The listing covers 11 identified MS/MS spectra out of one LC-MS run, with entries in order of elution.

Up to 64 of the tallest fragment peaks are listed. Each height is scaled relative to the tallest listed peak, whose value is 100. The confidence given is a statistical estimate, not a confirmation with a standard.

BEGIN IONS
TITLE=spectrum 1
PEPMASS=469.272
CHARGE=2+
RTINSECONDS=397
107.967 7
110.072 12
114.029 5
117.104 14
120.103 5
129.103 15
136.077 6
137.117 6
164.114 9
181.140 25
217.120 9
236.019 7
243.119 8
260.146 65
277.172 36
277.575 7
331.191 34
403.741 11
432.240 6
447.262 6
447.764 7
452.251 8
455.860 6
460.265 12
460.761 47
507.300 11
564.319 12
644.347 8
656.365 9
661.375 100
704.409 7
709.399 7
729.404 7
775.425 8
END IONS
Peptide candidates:
1. NR[+6.0201]PGPQTR[+6.0201]	secure, 99%
PTMs: a heavy SILAC label on R2 and a heavy SILAC label on R8
Elemental formula: C25[13C]12H64N16O12
Backbone bonds with an ion: 5 of 7
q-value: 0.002
Peak identities: 181.140 y1, 507.300 y4, 564.319 y5, 661.375 y6, 331.191 y6++, 277.172 b2, 656.365 b6, 164.114 y1-NH3, 644.347 y6-NH3, 403.741 y7-NH3++, 260.146 b2-NH3, 460.265 precursor-H2O++, 460.761 precursor-NH3++

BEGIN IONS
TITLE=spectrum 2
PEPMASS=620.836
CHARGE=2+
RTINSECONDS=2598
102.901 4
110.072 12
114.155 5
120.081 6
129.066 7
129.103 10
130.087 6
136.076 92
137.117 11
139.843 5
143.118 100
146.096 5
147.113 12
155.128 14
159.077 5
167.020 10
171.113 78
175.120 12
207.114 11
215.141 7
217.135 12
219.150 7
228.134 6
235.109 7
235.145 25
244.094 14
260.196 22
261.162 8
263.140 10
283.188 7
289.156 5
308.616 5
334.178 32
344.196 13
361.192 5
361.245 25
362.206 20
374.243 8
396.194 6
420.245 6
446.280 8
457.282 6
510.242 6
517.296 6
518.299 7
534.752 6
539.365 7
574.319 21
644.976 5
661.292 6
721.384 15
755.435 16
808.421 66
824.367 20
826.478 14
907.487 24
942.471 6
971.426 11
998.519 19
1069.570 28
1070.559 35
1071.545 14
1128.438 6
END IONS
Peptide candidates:
1. VAYVSFGPHAGK[+8.0142]	secure, 99%
PTMs: a heavy SILAC label on K12
Elemental formula: C52[13C]6H85N13[15N]2O15
Backbone bonds with an ion: 9 of 11
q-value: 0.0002
Peak identities: 155.128 y1, 283.188 y3, 420.245 y4, 517.296 y5, 574.319 y6, 721.384 y7, 361.192 y7++, 808.421 y8, 907.487 y9, 1070.559 y10, 171.113 b2, 334.178 b3, 137.117 y1-H2O, 396.194 y8-NH3++, 143.118 a2, 129.066 internal AG, 207.114 internal AY-CO, 235.109 internal AY, 235.145 internal YV-CO, 263.140 internal YV, 110.072 immonium H, 120.081 immonium F, 136.076 immonium Y

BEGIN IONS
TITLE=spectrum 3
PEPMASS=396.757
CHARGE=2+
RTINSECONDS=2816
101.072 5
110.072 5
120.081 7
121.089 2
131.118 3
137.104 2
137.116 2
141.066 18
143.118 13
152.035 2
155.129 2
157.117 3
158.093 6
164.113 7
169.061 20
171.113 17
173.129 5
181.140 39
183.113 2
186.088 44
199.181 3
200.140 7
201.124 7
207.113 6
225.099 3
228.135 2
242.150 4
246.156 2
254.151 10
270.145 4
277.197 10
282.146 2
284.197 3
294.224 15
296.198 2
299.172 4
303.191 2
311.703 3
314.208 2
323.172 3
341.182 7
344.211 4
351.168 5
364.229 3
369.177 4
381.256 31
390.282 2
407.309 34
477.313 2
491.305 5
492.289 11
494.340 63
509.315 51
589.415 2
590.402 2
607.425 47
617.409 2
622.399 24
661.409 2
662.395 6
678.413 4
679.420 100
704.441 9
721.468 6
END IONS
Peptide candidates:
1. ANLSLLR[+6.0201]	secure, 99%
PTMs: a heavy SILAC label on R7
Elemental formula: C28[13C]6H63N11O10
Backbone bonds with an ion: 6 of 6
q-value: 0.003
Peak identities: 181.140 y1, 294.224 y2, 407.309 y3, 494.340 y4, 607.425 y5, 721.468 y6, 186.088 b2, 299.172 b3, 164.113 y1-NH3, 277.197 y2-NH3, 390.282 y3-NH3, 477.313 y4-NH3, 589.415 y5-H2O, 590.402 y5-NH3, 704.441 y6-NH3, 169.061 b2-NH3, 282.146 b3-NH3, 369.177 b4-NH3, 158.093 a2, 173.129 internal LS-CO, 183.113 internal LS-H2O, 200.140 internal NL-CO, 201.124 internal LS, 228.135 internal NL, 296.198 internal LSL-H2O, 314.208 internal LSL

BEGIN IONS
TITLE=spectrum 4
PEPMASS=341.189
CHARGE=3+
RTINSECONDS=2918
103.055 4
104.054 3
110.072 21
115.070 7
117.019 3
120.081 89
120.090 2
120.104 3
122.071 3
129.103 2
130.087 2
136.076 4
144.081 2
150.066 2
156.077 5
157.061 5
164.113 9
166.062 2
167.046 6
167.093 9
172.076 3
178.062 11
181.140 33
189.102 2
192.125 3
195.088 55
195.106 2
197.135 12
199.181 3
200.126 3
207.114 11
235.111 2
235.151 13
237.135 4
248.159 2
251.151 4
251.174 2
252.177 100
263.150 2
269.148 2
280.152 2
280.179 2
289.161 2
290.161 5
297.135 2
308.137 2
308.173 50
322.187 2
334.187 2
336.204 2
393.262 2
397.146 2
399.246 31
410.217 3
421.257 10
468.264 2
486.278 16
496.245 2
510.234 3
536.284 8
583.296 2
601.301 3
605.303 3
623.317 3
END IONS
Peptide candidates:
1. GHLLDSFAR[+6.0201]	secure, 99%
PTMs: a heavy SILAC label on R9
Elemental formula: C39[13C]6H70N14O13
Backbone bonds with an ion: 7 of 8
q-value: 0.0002
Peak identities: 181.140 y1, 252.177 y2, 399.246 y3, 200.126 y3++, 486.278 y4, 601.301 y5, 195.088 b2, 308.173 b3, 421.257 b4, 536.284 b5, 623.317 b6, 164.113 y1-NH3, 235.151 y2-NH3, 468.264 y4-H2O, 583.296 y5-H2O, 290.161 b3-H2O, 605.303 b6-H2O, 167.093 a2, 280.179 a3, 393.262 a4, 251.151 internal HL, 110.072 immonium H, 120.081 immonium F

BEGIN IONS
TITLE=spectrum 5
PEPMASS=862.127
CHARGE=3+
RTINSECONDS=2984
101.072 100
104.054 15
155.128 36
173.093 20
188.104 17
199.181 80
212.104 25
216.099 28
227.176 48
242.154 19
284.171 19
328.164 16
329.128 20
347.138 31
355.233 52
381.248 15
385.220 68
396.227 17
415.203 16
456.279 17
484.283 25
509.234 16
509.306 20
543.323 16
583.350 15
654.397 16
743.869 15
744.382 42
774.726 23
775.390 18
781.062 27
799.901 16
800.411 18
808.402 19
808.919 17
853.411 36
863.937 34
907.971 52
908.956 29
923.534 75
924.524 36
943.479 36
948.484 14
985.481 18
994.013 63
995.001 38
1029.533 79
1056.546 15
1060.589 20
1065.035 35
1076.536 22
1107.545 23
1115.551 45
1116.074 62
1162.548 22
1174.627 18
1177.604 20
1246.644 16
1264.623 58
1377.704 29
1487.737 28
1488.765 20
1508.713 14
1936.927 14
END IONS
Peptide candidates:
1. LLQTAATAAQQGGQANHPTAAVVTEK[+8.0142]	secure, 99%
PTMs: a heavy SILAC label on K26
Elemental formula: C103[13C]6H182N32[15N]2O38
Backbone bonds with an ion: 18 of 25
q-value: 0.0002
Peak identities: 155.128 y1, 284.171 y2, 385.220 y3, 484.283 y4, 583.350 y5, 654.397 y6, 923.534 y9, 1060.589 y10, 1174.627 y11, 744.382 y15++, 808.402 y16++, 907.971 y18++, 943.479 y19++, 994.013 y20++, 1029.533 y21++, 1065.035 y22++, 1115.551 y23++, 227.176 b2, 355.233 b3, 456.279 b4, 799.901 y16-NH3++, 863.937 y17-NH3++, 985.481 y20-NH3++, 1056.546 y22-NH3++, 509.306 b5-H2O, 199.181 a2, 173.093 internal TA, 328.164 internal AQQ, 101.072 immonium Q

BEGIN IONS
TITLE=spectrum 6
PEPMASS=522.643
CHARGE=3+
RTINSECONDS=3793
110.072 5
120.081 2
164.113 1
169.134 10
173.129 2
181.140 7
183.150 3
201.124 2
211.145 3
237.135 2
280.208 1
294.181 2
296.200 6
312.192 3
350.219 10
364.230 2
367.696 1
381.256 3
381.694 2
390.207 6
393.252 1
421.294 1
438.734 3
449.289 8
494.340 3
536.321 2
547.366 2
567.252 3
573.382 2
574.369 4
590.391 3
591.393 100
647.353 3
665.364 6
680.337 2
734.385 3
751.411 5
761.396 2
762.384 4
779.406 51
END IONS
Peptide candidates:
1. VLHVSENPVPLTVR[+6.0201]	secure, 99%
PTMs: a heavy SILAC label on R14
Elemental formula: C64[13C]6H118N20O20
Backbone bonds with an ion: 11 of 13
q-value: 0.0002
Peak identities: 181.140 y1, 280.208 y2, 381.256 y3, 494.340 y4, 591.393 y5, 296.200 y5++, 350.219 b3, 449.289 b4, 536.321 b5, 665.364 b6, 779.406 b7, 390.207 b7++, 438.734 b8++, 164.113 y1-NH3, 364.230 y3-NH3, 573.382 y5-H2O, 574.369 y5-NH3, 647.353 b6-H2O, 761.396 b7-H2O, 762.384 b7-NH3, 381.694 b7-NH3++, 421.294 a4, 751.411 a7, 173.129 internal TV-CO, 183.150 internal PL-CO, 201.124 internal TV, 211.145 internal PL, 237.135 internal HV, 294.181 internal PVP, 312.192 internal PLT, 110.072 immonium H

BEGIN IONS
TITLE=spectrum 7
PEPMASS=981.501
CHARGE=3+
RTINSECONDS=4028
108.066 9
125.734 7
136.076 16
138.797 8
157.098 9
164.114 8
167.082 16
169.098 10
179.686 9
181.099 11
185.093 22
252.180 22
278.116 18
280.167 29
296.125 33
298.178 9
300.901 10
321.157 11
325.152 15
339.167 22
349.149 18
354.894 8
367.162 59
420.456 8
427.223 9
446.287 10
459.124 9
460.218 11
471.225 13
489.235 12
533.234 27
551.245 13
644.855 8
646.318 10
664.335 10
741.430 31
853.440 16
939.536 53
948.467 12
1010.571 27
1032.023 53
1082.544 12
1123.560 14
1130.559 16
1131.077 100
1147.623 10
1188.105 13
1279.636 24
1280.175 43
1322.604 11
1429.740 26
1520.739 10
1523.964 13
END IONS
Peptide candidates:
1. EPSAPSIPTPAYQSSPAGGHAPTPPTPAPR[+6.0201]	probable, 90%
PTMs: a heavy SILAC label on R30
Elemental formula: C124[13C]6H198N36O42
Backbone bonds with an ion: 10 of 29
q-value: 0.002
Peak identities: 446.287 y4, 741.430 y7, 939.536 y9, 1010.571 y10, 1147.623 y11, 1429.740 y15, 1032.023 y21++, 1082.544 y22++, 1131.077 y23++, 1279.636 y26++, 164.114 y1-NH3, 296.125 b3-H2O, 367.162 b4-H2O, 551.245 b6-H2O, 664.335 b7-H2O, 1322.604 b13-NH3, 157.098 internal PS-CO, 167.082 internal PS-H2O, 169.098 internal AP, 185.093 internal PS, 280.167 internal PSI-H2O, 298.178 internal PSI, 460.218 internal PAYQ, 136.076 immonium Y

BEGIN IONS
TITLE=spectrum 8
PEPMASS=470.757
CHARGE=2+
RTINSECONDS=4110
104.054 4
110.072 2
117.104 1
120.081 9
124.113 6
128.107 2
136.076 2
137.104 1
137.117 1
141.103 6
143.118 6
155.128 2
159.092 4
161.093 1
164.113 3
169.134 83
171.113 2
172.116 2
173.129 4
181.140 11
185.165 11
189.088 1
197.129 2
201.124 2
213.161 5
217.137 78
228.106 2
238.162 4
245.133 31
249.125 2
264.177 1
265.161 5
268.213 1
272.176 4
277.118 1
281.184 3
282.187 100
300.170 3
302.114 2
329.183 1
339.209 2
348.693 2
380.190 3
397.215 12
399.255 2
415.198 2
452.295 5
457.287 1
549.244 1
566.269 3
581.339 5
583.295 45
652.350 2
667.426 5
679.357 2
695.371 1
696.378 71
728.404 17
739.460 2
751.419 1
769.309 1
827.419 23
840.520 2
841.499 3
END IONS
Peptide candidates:
1. LMIWDTR[+6.0201]	secure, 99%
PTMs: a heavy SILAC label on R7
Elemental formula: C36[13C]6H67N11O11S
Backbone bonds with an ion: 6 of 6
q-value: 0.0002
Peak identities: 181.140 y1, 282.187 y2, 397.215 y3, 583.295 y4, 696.378 y5, 348.693 y5++, 827.419 y6, 245.133 b2, 164.113 y1-NH3, 264.177 y2-H2O, 265.161 y2-NH3, 380.190 y3-NH3, 566.269 y4-NH3, 679.357 y5-NH3, 217.137 a2, 272.176 internal IW-CO, 300.170 internal IW, 302.114 internal WD, 415.198 internal IWD, 104.054 immonium M, 159.092 immonium W

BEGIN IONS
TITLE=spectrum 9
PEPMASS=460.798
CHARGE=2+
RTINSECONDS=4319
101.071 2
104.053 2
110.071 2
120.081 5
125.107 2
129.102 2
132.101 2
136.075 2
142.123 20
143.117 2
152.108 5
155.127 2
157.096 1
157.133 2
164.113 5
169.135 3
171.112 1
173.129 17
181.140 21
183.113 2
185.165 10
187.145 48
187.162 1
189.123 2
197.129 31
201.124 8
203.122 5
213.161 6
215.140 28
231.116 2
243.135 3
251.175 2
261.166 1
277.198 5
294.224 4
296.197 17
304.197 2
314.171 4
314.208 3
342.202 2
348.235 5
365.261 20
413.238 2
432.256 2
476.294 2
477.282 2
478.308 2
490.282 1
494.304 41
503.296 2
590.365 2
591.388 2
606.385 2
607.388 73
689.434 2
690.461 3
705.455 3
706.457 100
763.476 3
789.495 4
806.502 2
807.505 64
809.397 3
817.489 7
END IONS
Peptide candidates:
1. ITVLEALR[+6.0201]	secure, 99%
PTMs: a heavy SILAC label on R8
Elemental formula: C35[13C]6H75N11O12
Backbone bonds with an ion: 7 of 7
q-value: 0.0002
Peak identities: 181.140 y1, 294.224 y2, 365.261 y3, 494.304 y4, 607.388 y5, 304.197 y5++, 706.457 y6, 807.505 y7, 215.140 b2, 314.208 b3, 164.113 y1-NH3, 277.198 y2-NH3, 348.235 y3-NH3, 476.294 y4-H2O, 477.282 y4-NH3, 590.365 y5-NH3, 689.434 y6-NH3, 789.495 y7-H2O, 197.129 b2-H2O, 296.197 b3-H2O, 187.145 a2, 173.129 internal TV-CO, 183.113 internal TV-H2O, 185.165 internal VL-CO, 201.124 internal TV, 213.161 internal VL, 243.135 internal LE, 314.171 internal LEA, 342.202 internal VLE, 413.238 internal VLEA

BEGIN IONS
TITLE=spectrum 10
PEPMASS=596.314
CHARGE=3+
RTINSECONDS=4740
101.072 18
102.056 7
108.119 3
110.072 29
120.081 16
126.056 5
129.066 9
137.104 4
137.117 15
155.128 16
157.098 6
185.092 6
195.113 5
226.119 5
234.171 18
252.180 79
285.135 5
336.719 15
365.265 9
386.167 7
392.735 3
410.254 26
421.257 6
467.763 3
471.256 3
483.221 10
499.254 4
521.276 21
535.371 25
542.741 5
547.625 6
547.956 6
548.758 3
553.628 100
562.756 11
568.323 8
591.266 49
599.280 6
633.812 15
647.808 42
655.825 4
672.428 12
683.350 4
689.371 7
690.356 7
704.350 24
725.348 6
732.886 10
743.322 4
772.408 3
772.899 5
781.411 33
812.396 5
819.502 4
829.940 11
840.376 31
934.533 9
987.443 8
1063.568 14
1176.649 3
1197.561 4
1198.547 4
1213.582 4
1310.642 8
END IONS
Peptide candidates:
1. GAPPSSNIEDFHGLLPK[+8.0142]	secure, 99%
PTMs: a heavy SILAC label on K17
Elemental formula: C74[13C]6H123N19[15N]2O25
Backbone bonds with an ion: 13 of 16
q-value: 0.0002
Peak identities: 155.128 y1, 252.180 y2, 365.265 y3, 535.371 y5, 672.428 y6, 336.719 y6++, 819.502 y7, 410.254 y7++, 934.533 y8, 467.763 y8++, 1063.568 y9, 1176.649 y10, 689.371 y12++, 732.886 y13++, 781.411 y14++, 521.276 y14+++, 829.940 y15++, 553.628 y15+++, 129.066 b2, 226.119 b3, 137.117 y1-H2O, 234.171 y2-H2O, 772.408 y14-H2O++, 772.899 y14-NH3++, 101.072 a2, 157.098 internal PS-CO, 185.092 internal PS, 195.113 internal PP, 285.135 internal FH, 386.167 internal PSSN, 421.257 internal HGLL, 483.221 internal PPSSN, 499.254 internal PSSNI, 102.056 immonium E, 110.072 immonium H, 120.081 immonium F

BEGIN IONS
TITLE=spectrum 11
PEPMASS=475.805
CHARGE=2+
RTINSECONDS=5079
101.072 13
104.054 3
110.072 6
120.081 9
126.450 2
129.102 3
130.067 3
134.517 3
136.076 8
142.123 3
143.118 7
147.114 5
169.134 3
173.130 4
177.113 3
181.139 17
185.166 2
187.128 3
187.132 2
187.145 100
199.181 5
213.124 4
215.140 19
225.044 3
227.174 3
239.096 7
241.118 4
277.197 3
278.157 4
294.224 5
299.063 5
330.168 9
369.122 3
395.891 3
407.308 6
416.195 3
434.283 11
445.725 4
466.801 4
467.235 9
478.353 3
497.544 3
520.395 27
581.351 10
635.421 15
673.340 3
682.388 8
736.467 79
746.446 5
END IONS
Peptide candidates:
1. TLTDLLLR[+6.0201]	secure, 99%
PTMs: a heavy SILAC label on R8
Elemental formula: C36[13C]6H77N11O13
Backbone bonds with an ion: 6 of 7
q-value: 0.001
Peak identities: 181.139 y1, 294.224 y2, 407.308 y3, 520.395 y4, 635.421 y5, 736.467 y6, 215.140 b2, 277.197 y2-NH3, 187.145 a2, 466.801 precursor-H2O++, 199.181 internal LL-CO, 227.174 internal LL, 330.168 internal LTD

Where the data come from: Sample organism: Homo sapiens. Quantitative proteomic characterization of stomach (gastric) cancer cell lines using a SILAC-labelled reference proteome as an internal standard. Several gastric cancer cell lines (SNU-1, SNU-5, SNU-16, MKN-45, MKN-74) were analysed with replicates and peptide fractionation. Conditions of this sample: strain: SNU-16; material: cells; health: stomach cancer; fraction: fraction 6. Proteins were proteolysed with trypsin. Run on Q Exactive, fragmented with HCD.